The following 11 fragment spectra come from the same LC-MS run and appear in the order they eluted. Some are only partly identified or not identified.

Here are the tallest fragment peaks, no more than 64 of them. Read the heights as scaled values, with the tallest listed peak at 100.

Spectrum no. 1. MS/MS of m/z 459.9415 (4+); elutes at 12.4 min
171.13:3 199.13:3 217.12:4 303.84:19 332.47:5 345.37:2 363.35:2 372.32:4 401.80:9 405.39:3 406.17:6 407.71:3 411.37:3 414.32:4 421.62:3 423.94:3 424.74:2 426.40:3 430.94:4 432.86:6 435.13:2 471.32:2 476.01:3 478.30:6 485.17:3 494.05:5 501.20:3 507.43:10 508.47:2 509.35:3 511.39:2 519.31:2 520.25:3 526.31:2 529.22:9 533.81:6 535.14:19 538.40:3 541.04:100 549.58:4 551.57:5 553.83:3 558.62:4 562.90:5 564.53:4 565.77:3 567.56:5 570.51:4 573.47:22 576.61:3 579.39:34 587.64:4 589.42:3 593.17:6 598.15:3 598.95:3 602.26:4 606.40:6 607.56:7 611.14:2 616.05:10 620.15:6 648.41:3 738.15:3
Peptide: unassigned

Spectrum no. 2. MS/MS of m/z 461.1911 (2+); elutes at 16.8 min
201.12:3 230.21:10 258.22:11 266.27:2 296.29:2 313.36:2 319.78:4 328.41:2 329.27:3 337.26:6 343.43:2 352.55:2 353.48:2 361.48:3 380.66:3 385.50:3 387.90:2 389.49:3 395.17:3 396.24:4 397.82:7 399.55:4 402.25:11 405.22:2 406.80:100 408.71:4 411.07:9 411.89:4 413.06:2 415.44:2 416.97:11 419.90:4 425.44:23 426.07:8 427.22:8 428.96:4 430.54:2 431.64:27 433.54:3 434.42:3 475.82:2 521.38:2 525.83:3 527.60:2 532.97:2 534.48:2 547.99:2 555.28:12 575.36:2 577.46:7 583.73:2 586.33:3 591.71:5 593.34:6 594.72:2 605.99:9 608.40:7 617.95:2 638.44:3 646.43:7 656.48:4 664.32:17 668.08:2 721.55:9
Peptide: (cam)-TVAPTEC(cam)S (outside chance)
Ion assignments:
  266.27 y(2)
  395.17 y(3)
  593.34 y(5)
  664.32 y(6)
  258.22 b(2)
  329.27 b(3)
  656.48 b(6)
  638.44 b(6)-H2O
  230.21 a(2)

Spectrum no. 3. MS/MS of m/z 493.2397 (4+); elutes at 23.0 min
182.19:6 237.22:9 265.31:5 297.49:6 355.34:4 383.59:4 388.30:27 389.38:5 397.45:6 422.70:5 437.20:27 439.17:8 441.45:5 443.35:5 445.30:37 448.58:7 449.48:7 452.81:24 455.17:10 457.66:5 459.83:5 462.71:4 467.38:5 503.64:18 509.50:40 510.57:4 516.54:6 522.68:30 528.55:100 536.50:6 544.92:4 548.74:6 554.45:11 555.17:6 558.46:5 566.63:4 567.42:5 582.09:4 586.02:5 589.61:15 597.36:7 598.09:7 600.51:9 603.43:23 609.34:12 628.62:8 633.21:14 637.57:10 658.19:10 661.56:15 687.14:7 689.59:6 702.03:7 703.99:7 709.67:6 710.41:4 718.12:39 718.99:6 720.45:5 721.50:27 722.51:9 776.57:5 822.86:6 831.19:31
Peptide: SGKDPNH(cam)FRPAGLPEKY (outside chance); else (cam)-SGKDPNHFRPAGLPEKY (outside chance); else SGKD(cam)PNHFRPAGLPEKY (outside chance); else SGK(cam)DPNHFRPAGLPEKY (outside chance)
The site of the modification is ambiguous.
Ion assignments under the best match:
  182.19 y(1)
  439.17 y(3)
  589.61 y(10)²⁺
  528.55 y(13)³⁺
  609.34 y(15)³⁺
  628.62 y(16)³⁺
  388.30 b(4)
  633.21 b(11)²⁺
  661.56 b(12)²⁺
  718.12 b(13)²⁺
  831.19 b(15)²⁺
  554.45 b(15)³⁺

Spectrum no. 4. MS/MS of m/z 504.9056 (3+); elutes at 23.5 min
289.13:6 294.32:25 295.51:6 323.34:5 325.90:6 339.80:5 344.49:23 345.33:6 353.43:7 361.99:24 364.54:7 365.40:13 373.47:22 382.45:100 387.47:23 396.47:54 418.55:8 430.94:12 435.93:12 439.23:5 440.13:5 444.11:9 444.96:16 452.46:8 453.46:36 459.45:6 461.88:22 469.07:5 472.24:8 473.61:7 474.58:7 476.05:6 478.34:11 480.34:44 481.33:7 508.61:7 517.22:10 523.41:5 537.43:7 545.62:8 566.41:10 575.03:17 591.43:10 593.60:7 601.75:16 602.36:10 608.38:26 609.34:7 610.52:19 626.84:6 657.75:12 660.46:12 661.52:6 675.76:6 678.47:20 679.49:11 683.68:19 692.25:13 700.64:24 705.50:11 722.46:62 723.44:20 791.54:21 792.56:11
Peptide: LGH(cam)PDTLNQGEFK (uncertain); else (cam)-LGHPDTLNQGEFK (outside chance)
The site of the modification is ambiguous.
Ion assignments under the best match:
  294.32 y(2)
  480.34 y(4)
  608.38 y(5)
  722.46 y(6)
  361.99 y(6)²⁺
  418.55 y(7)²⁺
  469.07 y(8)²⁺
  575.03 y(10)²⁺
  700.64 y(12)²⁺
  365.40 b(3)
  678.47 b(6)
  339.80 b(6)²⁺
  791.54 b(7)
  396.47 b(7)²⁺
  453.46 b(8)²⁺
  610.52 b(11)²⁺
  591.43 y(5)-NH3
  660.46 b(6)-H2O
  387.47 b(7)-H2O²⁺
  481.33 y(4)+i
  609.34 y(5)+i
  661.52 b(6)-H2O+i
  679.49 b(6)+i
  723.44 y(6)+i
  792.56 b(7)+i

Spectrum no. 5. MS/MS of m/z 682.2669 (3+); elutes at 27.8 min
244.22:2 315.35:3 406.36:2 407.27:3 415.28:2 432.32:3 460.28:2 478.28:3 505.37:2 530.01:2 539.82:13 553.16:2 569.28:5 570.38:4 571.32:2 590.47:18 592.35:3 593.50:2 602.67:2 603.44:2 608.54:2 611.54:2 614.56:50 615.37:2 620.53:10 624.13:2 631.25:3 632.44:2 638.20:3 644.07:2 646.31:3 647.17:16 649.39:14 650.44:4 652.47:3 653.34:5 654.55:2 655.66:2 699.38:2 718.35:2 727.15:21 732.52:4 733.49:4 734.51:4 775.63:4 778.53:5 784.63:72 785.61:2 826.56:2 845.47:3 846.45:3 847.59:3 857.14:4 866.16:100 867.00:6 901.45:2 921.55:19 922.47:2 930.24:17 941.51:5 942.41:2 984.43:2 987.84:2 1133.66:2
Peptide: ADQYDC(cam)ITHYEGSTC(cam)PK (secure)
Elemental formula: C85H125N23O32S2
Mass error: -25.1 ppm
Bond coverage: 12 of 16
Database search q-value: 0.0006
Source protein: Haptoglobin-related protein (HPR, P00739)
Order not shown by the fragments: A1-D2, S13-C15, P16-K17
Ion assignments:
  244.22 y(2)
  592.35 y(5)
  649.39 y(6)
  778.53 y(7)
  941.51 y(8)
  539.82 y(9)²⁺
  590.47 y(10)²⁺
  647.17 y(11)²⁺
  727.15 y(12)²⁺
  784.63 y(13)²⁺
  866.16 y(14)²⁺
  930.24 y(15)²⁺
  620.53 y(15)³⁺
  315.35 b(3)
  478.28 b(4)
  614.56 y(15)-H2O³⁺
  650.44 y(6)+i
  942.41 y(8)+i

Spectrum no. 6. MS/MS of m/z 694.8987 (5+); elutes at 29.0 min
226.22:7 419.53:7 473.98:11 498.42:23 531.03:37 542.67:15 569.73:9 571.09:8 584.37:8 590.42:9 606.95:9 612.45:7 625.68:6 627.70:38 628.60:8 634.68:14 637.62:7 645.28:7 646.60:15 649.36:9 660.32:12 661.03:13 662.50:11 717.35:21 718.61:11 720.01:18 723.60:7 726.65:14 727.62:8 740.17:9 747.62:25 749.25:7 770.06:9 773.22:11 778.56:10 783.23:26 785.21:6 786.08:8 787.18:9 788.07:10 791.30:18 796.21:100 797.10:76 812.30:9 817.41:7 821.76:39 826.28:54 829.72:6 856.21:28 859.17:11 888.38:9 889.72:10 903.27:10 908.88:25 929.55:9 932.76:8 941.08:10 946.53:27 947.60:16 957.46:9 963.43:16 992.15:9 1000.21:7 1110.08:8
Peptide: AVGDKLPEC(cam)EADDGC(cam)PKPPEIAHGYVEHSVR and a calcium ion in place of two protons (+37.947 Da), position not fixed by the fragments (probable)
Source protein: Haptoglobin (HP, P00738)
Ion assignments:
  498.42 y(4)
  726.65 y(6)
  889.72 y(7)
  946.53 y(8)
  473.98 y(8)²⁺
  542.67 y(9)²⁺
  634.68 y(11)²⁺
  747.62 y(13)²⁺
  796.21 y(14)²⁺
  908.88 y(16)²⁺
  963.43 y(25)³⁺
  584.37 b(6)
  569.73 b(10)²⁺
  662.50 b(12)²⁺
  720.01 b(13)²⁺
  941.08 b(17)²⁺
  660.32 b(18)³⁺
  992.15 b(27)³⁺
  929.55 y(8)-NH3
  627.70 y(5) or b(17)³⁺
  727.62 y(6)+i
  947.60 y(8)+i

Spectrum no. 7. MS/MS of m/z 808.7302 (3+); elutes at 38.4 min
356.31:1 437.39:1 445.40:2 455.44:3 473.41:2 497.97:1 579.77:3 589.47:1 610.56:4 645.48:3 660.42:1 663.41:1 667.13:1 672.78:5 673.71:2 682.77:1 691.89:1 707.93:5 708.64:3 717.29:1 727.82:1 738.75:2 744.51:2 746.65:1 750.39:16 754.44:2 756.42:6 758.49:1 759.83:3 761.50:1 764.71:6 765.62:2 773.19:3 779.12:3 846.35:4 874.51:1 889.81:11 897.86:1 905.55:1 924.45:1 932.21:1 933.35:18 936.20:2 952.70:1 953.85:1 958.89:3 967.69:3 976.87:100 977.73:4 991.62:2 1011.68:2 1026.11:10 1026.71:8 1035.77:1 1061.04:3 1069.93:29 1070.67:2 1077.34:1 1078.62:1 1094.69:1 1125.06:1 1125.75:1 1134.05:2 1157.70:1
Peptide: ASQSVSSSYLAWYQQKPGLAPR (secure)
Elemental formula: C109H166N30O33
Mass error: -22.5 ppm
Bond coverage: 8 of 21
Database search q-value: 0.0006
Source protein: Immunoglobulin kappa variable 3D-20 (IGKV3D-20, A0A0C4DH25)
Order not shown by the fragments: A1-Q3, L10-K16, P17-R22
Ion assignments:
  610.56 y(6)
  764.71 y(13)²⁺
  846.35 y(14)²⁺
  889.81 y(15)²⁺
  933.35 y(16)²⁺
  976.87 y(17)²⁺
  1026.11 y(18)²⁺
  1069.93 y(19)²⁺
  967.69 y(17)-H2O²⁺
  750.39 y(20)-H2O³⁺ or y(20)-NH3³⁺

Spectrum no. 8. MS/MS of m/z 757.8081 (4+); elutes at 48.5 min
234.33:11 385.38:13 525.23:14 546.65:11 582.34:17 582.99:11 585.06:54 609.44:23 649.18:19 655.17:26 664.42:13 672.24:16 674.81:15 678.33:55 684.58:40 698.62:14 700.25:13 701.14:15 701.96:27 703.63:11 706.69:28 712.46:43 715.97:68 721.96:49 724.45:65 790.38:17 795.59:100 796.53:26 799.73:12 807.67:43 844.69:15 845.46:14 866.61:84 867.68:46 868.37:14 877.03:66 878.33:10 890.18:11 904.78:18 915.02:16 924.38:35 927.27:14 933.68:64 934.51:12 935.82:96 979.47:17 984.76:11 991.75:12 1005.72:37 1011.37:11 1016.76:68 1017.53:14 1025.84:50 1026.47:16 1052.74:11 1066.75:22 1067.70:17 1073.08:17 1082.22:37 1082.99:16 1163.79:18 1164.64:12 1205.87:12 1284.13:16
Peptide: no peptide assigned

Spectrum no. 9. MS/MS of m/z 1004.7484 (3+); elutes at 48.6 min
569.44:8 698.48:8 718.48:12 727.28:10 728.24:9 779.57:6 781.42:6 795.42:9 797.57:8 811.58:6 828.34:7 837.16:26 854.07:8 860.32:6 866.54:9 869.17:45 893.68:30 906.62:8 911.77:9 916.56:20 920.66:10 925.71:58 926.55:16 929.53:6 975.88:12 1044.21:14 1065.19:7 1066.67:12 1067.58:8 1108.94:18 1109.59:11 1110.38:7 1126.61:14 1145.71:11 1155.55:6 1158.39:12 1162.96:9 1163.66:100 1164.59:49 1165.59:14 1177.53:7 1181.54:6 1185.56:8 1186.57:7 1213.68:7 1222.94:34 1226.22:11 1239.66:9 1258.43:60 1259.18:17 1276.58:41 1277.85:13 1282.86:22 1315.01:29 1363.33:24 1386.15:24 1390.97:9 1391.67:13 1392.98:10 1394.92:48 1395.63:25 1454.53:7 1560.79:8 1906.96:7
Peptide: SHC(cam)IAEVENDEMPADLPSLAADFVESK with a potassium ion in place of a proton (+37.956 Da) (unlocalised) (probable)
Source protein: Albumin (ALB, P02768)
Ion assignments:
  795.42 y(7)
  866.54 y(8)
  1066.67 y(10)
  1163.66 y(11)
  1276.58 y(12)
  1391.67 y(13)
  929.53 y(17)²⁺
  1044.21 y(19)²⁺
  1108.94 y(20)²⁺
  1158.39 y(21)²⁺
  1222.94 y(22)²⁺
  1258.43 y(23)²⁺
  1315.01 y(24)²⁺
  1394.92 y(25)²⁺
  975.88 y(26)³⁺
  698.48 b(6)
  797.57 b(7)
  1155.55 b(10)
  727.28 b(12)²⁺
  811.58 b(14)²⁺
  869.17 b(15)²⁺
  925.71 b(16)²⁺
  1109.59 b(20)²⁺
  837.16 y(16)-H2O²⁺
  920.66 y(17)-H2O²⁺
  1213.68 y(22)-H2O²⁺
  916.56 b(16)-H2O²⁺
  1065.19 b(19)-H2O²⁺
  569.44 b(5) or b(10)-H2O²⁺
  1067.58 y(10)+i
  1164.59 y(11)+i

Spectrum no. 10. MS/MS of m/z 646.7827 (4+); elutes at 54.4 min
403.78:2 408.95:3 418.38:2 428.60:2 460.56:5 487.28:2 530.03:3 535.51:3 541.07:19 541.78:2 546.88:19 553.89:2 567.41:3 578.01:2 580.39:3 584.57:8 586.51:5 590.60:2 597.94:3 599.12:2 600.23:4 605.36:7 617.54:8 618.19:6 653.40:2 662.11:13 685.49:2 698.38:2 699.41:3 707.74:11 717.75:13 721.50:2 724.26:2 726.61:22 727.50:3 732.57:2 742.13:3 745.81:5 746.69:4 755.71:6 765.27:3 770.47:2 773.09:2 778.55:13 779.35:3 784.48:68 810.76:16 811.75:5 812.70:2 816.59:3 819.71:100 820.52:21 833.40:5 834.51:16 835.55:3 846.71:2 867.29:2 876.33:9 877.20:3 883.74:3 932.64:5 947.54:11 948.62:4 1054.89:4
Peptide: SM(ox)GGKEDLIWELLNQAQEHFGK and a calcium ion in place of two protons (+37.947 Da), position not fixed by the fragments (probable)
Source protein: Serotransferrin (TF, P02787)
Ion assignments:
  617.54 y(5)
  726.61 y(12)²⁺
  819.71 y(13)²⁺
  546.88 y(13)³⁺
  932.64 y(15)²⁺
  784.48 y(20)³⁺
  721.50 b(7)
  834.51 b(8)
  947.54 b(9)
  707.74 b(12)²⁺
  717.75 y(12)-H2O²⁺
  810.76 y(13)-H2O²⁺
  541.07 y(13)-H2O³⁺ or y(13)-NH3³⁺
  876.33 y(14)²⁺ or b(15)-H2O²⁺
  835.55 b(8)+i
  948.62 b(9)+i

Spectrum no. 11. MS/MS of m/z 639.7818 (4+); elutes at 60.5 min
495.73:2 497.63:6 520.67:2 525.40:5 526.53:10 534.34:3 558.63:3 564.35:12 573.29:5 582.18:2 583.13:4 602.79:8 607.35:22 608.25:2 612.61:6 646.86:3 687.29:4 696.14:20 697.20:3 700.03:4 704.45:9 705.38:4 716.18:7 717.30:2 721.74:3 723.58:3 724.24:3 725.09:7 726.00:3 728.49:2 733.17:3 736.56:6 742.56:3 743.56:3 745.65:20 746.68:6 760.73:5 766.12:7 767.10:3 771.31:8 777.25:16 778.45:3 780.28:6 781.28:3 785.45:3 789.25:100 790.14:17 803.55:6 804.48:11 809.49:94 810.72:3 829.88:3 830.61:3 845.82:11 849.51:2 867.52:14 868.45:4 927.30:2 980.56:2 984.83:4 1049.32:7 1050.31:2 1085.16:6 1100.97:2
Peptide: MPC(cam)AEDYLSVVLNQLC(cam)VLHEK + a potassium ion in place of a proton (+37.956 Da) (site open) (probable)
Source protein: Albumin (ALB, P02768)
Ion assignments:
  564.35 y(4)
  696.14 y(11)²⁺
  745.65 y(12)²⁺
  789.25 y(13)²⁺
  526.53 y(13)³⁺
  845.82 y(14)²⁺
  809.49 y(20)³⁺
  704.45 b(6)
  980.56 b(8)
  867.52 b(7) or b(15)²⁺
  705.38 b(6)+i

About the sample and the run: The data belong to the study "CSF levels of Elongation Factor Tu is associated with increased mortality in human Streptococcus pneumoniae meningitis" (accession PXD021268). This one is from Homo sapiens. CSF protein normalised to 200 µg/ml, pelleted, RapiGest denaturation, DTT/iodoacetamide, trypsin digestion; nano RPLC C18 (60 or 180 min gradients) on LTQ Orbitrap Velos, positive mode, data-dependent Top20 CID. Recorded for this sample: material: cerebrospinal fluid; clinical group: pneumococcal meningitis; time: hospital admission, before antibiotics. Digest: trypsin. Which fragmentation method? CID. Fragment m/z values are accurate only to about 0.5.